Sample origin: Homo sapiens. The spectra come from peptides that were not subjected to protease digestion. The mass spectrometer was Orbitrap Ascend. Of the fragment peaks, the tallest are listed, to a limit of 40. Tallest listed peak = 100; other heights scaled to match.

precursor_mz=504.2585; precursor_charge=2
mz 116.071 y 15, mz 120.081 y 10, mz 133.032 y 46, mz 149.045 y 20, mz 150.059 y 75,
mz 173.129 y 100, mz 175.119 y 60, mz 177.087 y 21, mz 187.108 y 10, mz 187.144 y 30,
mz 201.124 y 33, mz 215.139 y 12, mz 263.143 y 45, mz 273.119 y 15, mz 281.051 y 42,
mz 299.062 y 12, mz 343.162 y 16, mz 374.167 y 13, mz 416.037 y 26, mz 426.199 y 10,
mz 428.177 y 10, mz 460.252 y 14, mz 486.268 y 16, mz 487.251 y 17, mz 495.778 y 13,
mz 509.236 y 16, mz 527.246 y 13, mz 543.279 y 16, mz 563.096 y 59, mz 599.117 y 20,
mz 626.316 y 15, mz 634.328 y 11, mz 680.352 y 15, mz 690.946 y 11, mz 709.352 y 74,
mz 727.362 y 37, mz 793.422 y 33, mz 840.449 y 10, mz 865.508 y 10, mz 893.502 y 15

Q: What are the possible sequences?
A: {"TVVDQTTLM": "99%"}

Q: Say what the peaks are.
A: {"y1": 150.059, "a2": 173.129, "b2": 201.124, "y2": 263.143, "int(VDQ)": 343.162, "b5": 543.279, "b6-H2O": 626.316, "b7-H2O": 727.362, "b8-H2O": 840.449}

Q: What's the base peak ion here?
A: Ion: a2. m/z: 173.129. Corresponds to the first 2 residues (TV), charge 1+, minus CO.